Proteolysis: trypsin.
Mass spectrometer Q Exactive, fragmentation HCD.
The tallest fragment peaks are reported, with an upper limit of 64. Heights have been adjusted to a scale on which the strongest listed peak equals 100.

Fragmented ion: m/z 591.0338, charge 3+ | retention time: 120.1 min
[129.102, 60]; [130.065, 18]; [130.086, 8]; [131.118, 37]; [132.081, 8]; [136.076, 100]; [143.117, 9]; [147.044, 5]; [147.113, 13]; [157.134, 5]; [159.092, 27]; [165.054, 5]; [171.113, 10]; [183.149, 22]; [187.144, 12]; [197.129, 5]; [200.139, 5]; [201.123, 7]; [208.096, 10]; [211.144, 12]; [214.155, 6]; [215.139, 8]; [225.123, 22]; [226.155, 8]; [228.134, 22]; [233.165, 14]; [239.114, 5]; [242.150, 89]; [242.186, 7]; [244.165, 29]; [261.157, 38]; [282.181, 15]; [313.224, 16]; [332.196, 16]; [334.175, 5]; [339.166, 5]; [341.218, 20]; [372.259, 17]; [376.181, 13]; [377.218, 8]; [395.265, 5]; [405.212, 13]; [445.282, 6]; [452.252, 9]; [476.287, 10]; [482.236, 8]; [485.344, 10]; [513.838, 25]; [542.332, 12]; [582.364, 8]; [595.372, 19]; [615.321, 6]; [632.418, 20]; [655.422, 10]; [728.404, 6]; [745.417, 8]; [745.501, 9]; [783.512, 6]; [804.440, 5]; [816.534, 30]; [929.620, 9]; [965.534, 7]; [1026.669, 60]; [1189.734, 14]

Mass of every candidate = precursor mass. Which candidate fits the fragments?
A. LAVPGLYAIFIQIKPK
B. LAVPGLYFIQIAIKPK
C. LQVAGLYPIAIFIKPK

C, i.e. LQVAGLYPIAIFIKPK.

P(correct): 99%
Ions assigned: 129.102 [y1-H2O]; 130.086 [y1-NH3]; 136.076 [imm(Y)]; 143.117 [VA-CO internal]; 147.113 [y1]; 171.113 [VA internal]; 183.149 [PI-CO internal]; 200.139 [QV-CO internal]; 211.144 [PI internal]; 214.155 [a2]; 225.123 [b2-NH3]; 226.155 [y2-H2O]; 228.134 [QV internal]; 242.150 [b2]; 242.186 [IK internal]; 244.165 [y2]; 282.181 [PIA internal]; 313.224 [a3]; 332.196 [AIF internal]; 334.175 [GLY internal]; 341.218 [b3]; 372.259 [y3]; 395.265 [PIAI internal]; 405.212 [AGLY internal]; 445.282 [IAIF internal]; 452.252 [b5-NH3]; 485.344 [y4]; 513.838 [y9^2]; 542.332 [PIAIF internal]; 582.364 [b6]; 595.372 [y10^2]; 632.418 [y5]; 655.422 [PIAIFI internal]; 728.404 [b7-NH3]; 745.417 [b7]; 745.501 [y6]; 816.534 [y7]; 929.620 [y8]; 1026.669 [y9]; 1189.734 [y10]